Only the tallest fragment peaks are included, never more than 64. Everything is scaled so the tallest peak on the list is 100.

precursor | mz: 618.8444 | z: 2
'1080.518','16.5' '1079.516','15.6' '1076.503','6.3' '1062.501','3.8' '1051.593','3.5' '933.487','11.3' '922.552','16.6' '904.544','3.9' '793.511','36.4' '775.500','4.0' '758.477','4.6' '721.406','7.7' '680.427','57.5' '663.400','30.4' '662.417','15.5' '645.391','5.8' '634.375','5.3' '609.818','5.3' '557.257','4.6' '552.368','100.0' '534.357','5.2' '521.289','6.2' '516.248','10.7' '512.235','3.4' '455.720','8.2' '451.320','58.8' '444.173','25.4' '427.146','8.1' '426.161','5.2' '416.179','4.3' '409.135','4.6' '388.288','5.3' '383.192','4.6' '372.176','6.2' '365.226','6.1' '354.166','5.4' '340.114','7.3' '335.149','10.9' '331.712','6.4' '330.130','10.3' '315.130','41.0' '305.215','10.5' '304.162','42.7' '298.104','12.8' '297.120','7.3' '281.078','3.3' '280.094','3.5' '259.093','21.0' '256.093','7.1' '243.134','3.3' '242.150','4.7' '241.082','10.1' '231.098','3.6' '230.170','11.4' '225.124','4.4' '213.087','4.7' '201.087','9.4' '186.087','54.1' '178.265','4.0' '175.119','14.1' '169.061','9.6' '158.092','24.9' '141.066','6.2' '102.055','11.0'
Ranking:
* NAEELQTK(+304.21): 99%
Mods: a TMTpro tag on K8
Calculated mass: 1235.6682 Da
Error: +4.9 ppm
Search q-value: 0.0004
Protein's organism: Mus musculus
Observed mass: 1235.674 Da
Assigned peaks: 451.32 y_1; 552.37 y_2; 680.43 y_3; 793.51 y_4; 922.55 y_5; 1051.59 y_6; 186.09 b_2; 315.13 b_3; 444.17 b_4; 557.26 b_5; 534.36 y_2-H2O; 662.42 y_3-H2O; 663.40 y_3-NH3; 775.50 y_4-H2O; 904.54 y_5-H2O; 169.06 b_2-NH3; 297.12 b_3-H2O; 298.10 b_3-NH3; 426.16 b_4-H2O; 427.15 b_4-NH3; 158.09 a_2; 416.18 a_4; 201.09 AE internal; 225.12 EL-H2O internal; 231.10 EE-CO internal; 241.08 EE-H2O internal; 242.15 LQ internal; 243.13 EL internal; 259.09 EE internal; 330.13 AEE internal; 354.17 EEL-H2O internal; 372.18 EEL internal; 102.06 immonium E; 305.22 whole tag

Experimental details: organism=Mus musculus. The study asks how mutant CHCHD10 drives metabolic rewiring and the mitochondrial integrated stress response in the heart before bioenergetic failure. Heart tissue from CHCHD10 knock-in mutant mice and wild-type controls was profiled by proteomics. Protein digestion was performed with trypsin. For these measurements the instrument was Orbitrap Fusion Lumos and fragmentation was done by HCD.